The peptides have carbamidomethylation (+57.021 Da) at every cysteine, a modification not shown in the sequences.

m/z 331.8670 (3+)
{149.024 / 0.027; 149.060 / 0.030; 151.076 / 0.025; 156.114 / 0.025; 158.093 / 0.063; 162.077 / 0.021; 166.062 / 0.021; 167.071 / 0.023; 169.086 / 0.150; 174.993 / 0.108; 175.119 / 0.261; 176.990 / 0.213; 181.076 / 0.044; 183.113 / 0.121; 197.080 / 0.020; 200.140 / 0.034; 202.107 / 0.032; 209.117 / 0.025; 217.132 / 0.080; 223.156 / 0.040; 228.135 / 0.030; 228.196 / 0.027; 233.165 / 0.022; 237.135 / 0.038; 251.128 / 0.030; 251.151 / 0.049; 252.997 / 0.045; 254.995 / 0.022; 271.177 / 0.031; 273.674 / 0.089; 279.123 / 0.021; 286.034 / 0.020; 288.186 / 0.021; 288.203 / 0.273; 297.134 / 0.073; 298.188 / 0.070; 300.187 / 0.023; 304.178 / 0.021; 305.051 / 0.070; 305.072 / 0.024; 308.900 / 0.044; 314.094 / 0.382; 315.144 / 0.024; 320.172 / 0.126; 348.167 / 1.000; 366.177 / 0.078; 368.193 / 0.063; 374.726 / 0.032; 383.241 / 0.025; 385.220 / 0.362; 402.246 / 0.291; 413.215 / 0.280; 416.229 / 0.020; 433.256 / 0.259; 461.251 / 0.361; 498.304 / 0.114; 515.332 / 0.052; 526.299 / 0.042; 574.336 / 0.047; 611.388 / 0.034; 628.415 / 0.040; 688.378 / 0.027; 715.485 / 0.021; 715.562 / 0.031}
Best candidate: EVHILNLR
Probability: 99%
Modified residues: none; Elemental formula: C44H76N14O12; Calculated mass: 992.5767 Da; Precursor error: +2.5 ppm; Measured neutral mass: 992.579 Da
Fragment ions: y1 175.119; y2 288.203; y3 402.246; y4 515.332; y5 628.415; y6^2 383.241; b3 366.177; y1-17 158.093; y2-17 271.177; y3-17 385.220; y4-17 498.304; y5-17 611.388; y6-17^2 374.726; b3-18 348.167; b4-18 461.251; b5-18 574.336; b6-18 688.378; int LN-28 200.140; int HI-28 223.156; int LN 228.135; int VH 237.135; int HI 251.151

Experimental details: Sample: Mus musculus. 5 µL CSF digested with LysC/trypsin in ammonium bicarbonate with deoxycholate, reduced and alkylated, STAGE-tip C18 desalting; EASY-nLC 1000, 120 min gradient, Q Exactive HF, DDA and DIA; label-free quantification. Sample details: material: cerebrospinal fluid. Protein digestion was performed with trypsin. Measured on Q Exactive HF (HCD).